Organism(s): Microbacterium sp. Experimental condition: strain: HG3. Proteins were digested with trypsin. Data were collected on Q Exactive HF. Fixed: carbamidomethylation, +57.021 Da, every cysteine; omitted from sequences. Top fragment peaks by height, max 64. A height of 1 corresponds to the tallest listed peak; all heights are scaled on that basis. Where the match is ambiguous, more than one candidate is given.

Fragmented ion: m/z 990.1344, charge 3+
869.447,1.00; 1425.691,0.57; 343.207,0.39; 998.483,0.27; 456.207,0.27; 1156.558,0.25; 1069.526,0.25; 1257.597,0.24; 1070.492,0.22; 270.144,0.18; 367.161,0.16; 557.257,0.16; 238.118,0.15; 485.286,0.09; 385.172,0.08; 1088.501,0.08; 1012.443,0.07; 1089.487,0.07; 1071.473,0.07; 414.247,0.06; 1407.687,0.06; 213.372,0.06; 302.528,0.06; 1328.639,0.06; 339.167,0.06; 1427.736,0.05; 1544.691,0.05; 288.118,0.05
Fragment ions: 343.207 = y3 +PAR, 414.247 = y4 +A, 485.286 = y5 +A, 869.447 = y9, 998.483 = y10 +E, 1069.526 = y11 +A, 1156.558 = y12 +S, 1257.597 = y13 +T, 1328.639 = y14 +A, 1425.691 = y15 +P, 1088.501 = b10, 1407.687 = y15-H2O, 1070.492 = b10-H2O, 1071.473 = b10-NH3, 270.144 = PAT internal, 288.118 = ASE internal, 385.172 = PASE internal, 456.207 = PASEA internal, 557.257 = PATSAE internal
Proposed sequence: LSETQNEQSAPASEAPATSAEPTGEAAPAR (90%)
Modified residues: none; Calculated monoisotopic mass: 2967.3694 Da; Error: +4.0 ppm; Intensity explained: 85%; Cleavages seen: 11 of 29; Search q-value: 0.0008; Precursor neutral mass: 2967.381 Da; Peptide ends: one end was not made by the enzyme; Order taken from the database: L1-A10, P11-A15, P22-E25, P28-R30